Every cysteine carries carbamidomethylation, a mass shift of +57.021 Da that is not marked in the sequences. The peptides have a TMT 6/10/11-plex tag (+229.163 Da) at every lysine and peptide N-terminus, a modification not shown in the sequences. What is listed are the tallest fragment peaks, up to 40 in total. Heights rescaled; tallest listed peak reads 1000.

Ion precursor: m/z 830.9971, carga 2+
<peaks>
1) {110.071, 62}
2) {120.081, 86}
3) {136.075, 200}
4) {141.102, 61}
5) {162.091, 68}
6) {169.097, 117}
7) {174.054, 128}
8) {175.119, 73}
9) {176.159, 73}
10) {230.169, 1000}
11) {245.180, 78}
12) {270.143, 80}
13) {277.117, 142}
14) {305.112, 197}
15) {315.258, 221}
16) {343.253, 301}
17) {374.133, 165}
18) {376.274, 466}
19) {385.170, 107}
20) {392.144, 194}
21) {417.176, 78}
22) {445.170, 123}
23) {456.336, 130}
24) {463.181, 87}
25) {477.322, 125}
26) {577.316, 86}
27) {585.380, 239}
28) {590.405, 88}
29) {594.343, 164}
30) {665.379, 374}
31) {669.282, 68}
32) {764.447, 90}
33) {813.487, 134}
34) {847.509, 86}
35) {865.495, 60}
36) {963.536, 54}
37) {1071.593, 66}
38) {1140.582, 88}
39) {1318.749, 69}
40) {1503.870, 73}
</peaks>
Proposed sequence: ILELDQELTK as its M+1 isotope, 0.90 or LIQTEQETLK, 0.05
More than one peptide fits the precursor and some of the fragments.
Calculated monoisotopic mass: 1658.9860 Da
Backbone bonds with an ion: 7 of 9
Order not fixed by the main ion series: L4-D5, Q6-E7
Fragment annotation (first sequence): 376.27: y1, 477.32: y2, 590.41: y3, 847.51: y5, 343.25: b1, 456.34: b2, 585.38: b3, 813.49: b5, 315.26: a1, 230.17: cleaved tag

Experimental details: The sample under study is from Mus musculus. The sample: material: CD4+ T cell blasts; extract: streptavidin affinity purification; mixed: p110δ-AviTag vs control pull-down, unstimulated vs TCR-stimulated. Cleavage enzyme: trypsin. Acquisition: HCD on Q Exactive Plus.